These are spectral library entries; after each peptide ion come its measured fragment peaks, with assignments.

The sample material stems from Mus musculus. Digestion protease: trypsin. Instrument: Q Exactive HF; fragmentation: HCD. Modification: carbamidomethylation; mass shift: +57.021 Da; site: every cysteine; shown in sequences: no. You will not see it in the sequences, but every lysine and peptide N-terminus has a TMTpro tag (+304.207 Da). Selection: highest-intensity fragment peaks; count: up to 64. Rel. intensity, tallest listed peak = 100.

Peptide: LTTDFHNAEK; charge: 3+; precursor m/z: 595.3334
<peaks>
120.081 <21> (imm. F);
157.163 <3>;
157.169 <2>;
158.092 <3>;
166.061 <4>;
173.150 <2>;
175.119 <2>;
207.088 <3>;
212.118 <5>;
222.157 <2>;
230.170 <19>;
233.181 <3>;
235.083 <3>;
252.109 <11> (internal-HN);
257.139 <7> (internal-FH-CO);
268.108 <9>;
284.150 <2>;
285.134 <22> (internal-FH);
292.690 <2>;
297.201 <3>;
305.136 <2>;
305.214 <20> (cleaved tag);
323.146 <2> (internal-HNA);
323.225 <3>;
381.166 <2>;
388.288 <8>;
390.303 <10> (a1);
399.178 <6> (internal-FHN);
407.168 <2>;
417.295 <2>;
418.298 <29> (b1);
435.162 <3>;
443.241 <3> (y5-NH3++);
450.317 <2>;
451.320 <36> (y1);
451.754 <4> (y5++);
470.215 <2> (internal-FHNA);
487.275 <3>;
496.281 <2>;
501.273 <2> (b6-H2O++);
501.336 <2> (b2-H2O);
510.278 <6> (b6++);
519.346 <10> (b2);
536.281 <2>;
562.352 <5> (y2-H2O);
567.299 <5> (b7++);
580.363 <19> (y2);
602.382 <4> (b3-H2O);
611.324 <2>;
620.394 <5> (b3);
637.421 <2>;
651.400 <22> (y3);
661.384 <3>;
691.394 <2>;
717.410 <4> (b4-H2O);
734.417 <4>;
735.421 <100> (b4);
748.415 <8> (y4-NH3);
765.443 <24> (y4);
776.410 <2>;
854.495 <15> (a5);
881.486 <2>;
882.489 <32> (b5);
902.503 <2> (y5)
</peaks>
Estimated probability: 99%

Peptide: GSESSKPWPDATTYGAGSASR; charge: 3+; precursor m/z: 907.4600
<peaks>
136.062 <32>;
136.076 <10> (imm. Y);
138.055 <9>;
152.057 <21>;
158.093 <12> (y1-NH3);
171.077 <7>;
173.150 <11>;
175.119 <25> (y1);
230.170 <50>;
233.181 <9>;
248.194 <10>;
256.144 <7>;
303.201 <10>;
305.215 <47> (cleaved tag);
312.049 <6>;
323.225 <15>;
330.060 <6>;
362.236 <11> (b1);
388.288 <30>;
404.283 <9>;
449.268 <7> (b2);
450.747 <76>;
451.320 <34>;
475.320 <8>;
477.242 <9> (y5);
501.311 <9>;
508.342 <11>;
540.289 <7>;
548.373 <8>;
550.316 <8> (a3);
578.310 <15> (b3);
578.845 <13>;
592.341 <9>;
592.842 <39> (b6++);
605.300 <17> (y7);
605.395 <25>;
641.368 <6> (b7++);
665.343 <14> (b4);
693.394 <9>;
720.412 <18>;
721.893 <6>;
734.365 <7> (b5-H2O);
734.408 <17> (b8++);
745.370 <34>;
752.371 <13> (b5);
768.365 <12> (y8);
769.402 <21>;
869.412 <12> (y9);
900.487 <55>;
961.527 <10>;
970.459 <9> (y10);
997.472 <7>;
1014.473 <6>;
1023.486 <14> (y11-H2O);
1026.553 <6>;
1027.551 <7>;
1028.558 <8>;
1029.562 <13>;
1041.497 <100> (y11);
1156.525 <8> (y12);
1253.576 <61> (y13);
1283.131 <7>;
1536.707 <57> (y15);
1922.040 <6>
</peaks>
Estimated probability: 90%